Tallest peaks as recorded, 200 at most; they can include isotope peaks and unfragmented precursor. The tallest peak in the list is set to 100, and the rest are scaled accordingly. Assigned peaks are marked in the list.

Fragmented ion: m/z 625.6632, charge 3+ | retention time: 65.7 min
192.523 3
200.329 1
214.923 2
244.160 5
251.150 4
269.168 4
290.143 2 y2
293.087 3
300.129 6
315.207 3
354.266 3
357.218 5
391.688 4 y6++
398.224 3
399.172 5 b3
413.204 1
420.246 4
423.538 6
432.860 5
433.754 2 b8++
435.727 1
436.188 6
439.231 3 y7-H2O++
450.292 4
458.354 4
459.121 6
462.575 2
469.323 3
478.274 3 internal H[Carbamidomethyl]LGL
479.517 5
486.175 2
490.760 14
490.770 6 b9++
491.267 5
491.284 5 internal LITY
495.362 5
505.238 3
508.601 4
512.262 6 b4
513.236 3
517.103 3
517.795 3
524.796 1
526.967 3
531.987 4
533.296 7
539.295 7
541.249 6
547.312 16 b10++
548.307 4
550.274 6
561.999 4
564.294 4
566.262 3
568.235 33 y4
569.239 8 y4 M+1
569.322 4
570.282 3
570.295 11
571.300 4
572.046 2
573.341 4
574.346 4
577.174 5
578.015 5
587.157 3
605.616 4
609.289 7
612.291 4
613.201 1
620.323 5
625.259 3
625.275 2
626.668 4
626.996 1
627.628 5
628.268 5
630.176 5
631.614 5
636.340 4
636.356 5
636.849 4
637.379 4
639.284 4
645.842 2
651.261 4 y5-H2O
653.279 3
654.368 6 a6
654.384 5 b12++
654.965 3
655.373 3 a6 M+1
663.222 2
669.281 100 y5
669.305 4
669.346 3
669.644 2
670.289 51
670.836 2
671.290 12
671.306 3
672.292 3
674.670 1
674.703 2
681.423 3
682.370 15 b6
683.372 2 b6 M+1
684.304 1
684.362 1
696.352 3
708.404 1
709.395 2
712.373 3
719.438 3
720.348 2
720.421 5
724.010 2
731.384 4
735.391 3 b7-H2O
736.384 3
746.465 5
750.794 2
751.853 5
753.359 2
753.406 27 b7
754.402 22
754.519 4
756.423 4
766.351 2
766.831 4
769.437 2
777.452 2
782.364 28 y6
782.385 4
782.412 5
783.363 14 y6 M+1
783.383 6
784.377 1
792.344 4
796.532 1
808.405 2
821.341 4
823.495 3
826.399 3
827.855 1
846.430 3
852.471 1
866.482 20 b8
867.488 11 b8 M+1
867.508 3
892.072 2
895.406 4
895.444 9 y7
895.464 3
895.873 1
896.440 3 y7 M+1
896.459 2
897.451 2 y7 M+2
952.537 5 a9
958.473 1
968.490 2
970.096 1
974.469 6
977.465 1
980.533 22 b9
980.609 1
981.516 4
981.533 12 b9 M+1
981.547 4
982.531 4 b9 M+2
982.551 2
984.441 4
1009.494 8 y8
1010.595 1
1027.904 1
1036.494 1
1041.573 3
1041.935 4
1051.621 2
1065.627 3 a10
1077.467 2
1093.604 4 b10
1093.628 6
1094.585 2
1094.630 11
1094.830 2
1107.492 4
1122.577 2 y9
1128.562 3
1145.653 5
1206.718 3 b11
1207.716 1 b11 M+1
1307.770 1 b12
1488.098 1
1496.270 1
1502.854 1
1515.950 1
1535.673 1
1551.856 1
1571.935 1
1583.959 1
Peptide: FGH[Carbamidomethyl]LGLAINLITYDDR 0.40; [Carbamidomethyl]-FGHLGLAINLITYDDR 0.25
The fragments leave the site open.
Measured neutral mass: 1873.968 Da

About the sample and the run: The sample was obtained from Homo sapiens. Conditions of this sample: strain: FreeStyle 293-F; material: cells; treatment: biotinylated GCGR antagonist; dose: 1 µM; time: 10 min. For digestion, trypsin was used.